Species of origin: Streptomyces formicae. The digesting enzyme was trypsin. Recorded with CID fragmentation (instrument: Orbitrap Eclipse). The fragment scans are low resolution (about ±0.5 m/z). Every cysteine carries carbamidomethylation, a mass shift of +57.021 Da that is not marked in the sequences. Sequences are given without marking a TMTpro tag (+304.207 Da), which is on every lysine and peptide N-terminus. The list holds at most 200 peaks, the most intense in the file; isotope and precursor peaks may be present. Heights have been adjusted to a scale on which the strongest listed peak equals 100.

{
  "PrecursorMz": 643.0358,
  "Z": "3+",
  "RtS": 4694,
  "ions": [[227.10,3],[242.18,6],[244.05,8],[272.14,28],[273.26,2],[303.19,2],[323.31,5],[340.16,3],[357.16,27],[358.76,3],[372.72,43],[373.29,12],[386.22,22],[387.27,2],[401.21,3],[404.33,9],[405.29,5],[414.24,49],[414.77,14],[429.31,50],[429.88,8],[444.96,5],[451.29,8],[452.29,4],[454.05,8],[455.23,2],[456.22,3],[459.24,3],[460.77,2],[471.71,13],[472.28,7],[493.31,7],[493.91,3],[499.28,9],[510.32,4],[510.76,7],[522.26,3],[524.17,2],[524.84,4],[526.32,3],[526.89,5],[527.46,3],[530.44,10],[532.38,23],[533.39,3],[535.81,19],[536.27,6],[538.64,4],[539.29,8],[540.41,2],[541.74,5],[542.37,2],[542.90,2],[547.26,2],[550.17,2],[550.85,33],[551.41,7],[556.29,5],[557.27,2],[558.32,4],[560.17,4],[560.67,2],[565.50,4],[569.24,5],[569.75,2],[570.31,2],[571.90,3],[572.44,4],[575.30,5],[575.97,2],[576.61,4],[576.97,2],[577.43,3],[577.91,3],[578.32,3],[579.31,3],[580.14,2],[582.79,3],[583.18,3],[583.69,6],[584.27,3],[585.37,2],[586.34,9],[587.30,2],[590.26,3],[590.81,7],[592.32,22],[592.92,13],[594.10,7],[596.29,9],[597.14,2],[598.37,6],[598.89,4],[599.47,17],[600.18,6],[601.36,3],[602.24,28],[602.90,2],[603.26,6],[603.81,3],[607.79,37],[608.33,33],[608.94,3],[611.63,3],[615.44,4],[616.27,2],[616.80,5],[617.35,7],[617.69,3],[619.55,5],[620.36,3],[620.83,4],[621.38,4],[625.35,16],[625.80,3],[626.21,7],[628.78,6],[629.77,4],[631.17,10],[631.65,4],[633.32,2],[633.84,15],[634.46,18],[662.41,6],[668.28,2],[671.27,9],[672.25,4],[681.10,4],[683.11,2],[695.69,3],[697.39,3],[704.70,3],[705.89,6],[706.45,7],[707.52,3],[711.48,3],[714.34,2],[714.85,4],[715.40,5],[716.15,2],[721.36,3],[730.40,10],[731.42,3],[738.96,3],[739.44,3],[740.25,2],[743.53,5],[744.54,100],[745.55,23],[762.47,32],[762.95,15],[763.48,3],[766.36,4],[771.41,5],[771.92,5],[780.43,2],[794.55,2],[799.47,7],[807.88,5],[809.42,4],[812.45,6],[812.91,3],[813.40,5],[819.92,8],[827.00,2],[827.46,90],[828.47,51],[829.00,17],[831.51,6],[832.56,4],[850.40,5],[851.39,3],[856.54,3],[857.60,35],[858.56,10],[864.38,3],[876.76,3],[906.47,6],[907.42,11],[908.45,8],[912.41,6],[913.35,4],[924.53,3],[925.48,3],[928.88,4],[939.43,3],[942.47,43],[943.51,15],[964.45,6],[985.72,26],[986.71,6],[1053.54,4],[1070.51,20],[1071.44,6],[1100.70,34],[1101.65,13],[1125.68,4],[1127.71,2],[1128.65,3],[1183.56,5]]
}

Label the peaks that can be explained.
y2 +PR at 272.14, y3 +N at 386.22, y4 +L at 499.28, y5 +S at 586.34, y7 +SG at 730.40, y8 +P at 827.46, y8++ at 414.24, y9 +D at 942.47, y9++ at 471.71, y10 +Q at 1070.51, y10++ at 535.81, y11++ +L at 592.32, y14++ +QLV at 762.47, b1 +V at 404.33, b2 +Q at 532.38, b4 +LV at 744.54, b5 +L at 857.60, b6 +Q at 985.72, b7 +D at 1100.70, b7++ at 550.85, b8++ +P at 599.47, b10++ +SG at 671.27, y6-H2O at 625.35, y3 M+1 at 387.27, b2 M+1 at 533.39, y5 M+1 at 587.30, y7 M+1 at 731.42, b4 M+1 at 745.55, b5 M+1 at 858.56, y9 M+1 at 943.51, b6 M+1 at 986.71, y10 M+1 at 1071.44, b7 M+1 at 1101.65

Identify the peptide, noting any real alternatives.
VQLVLQDPSGSLNPR (confidence 99%)

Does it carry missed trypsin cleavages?
Zero.

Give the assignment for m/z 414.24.
The peak at m/z 414.24 is the ion y8++, which here means the last 8 residues (PSGSLNPR), charge 2+.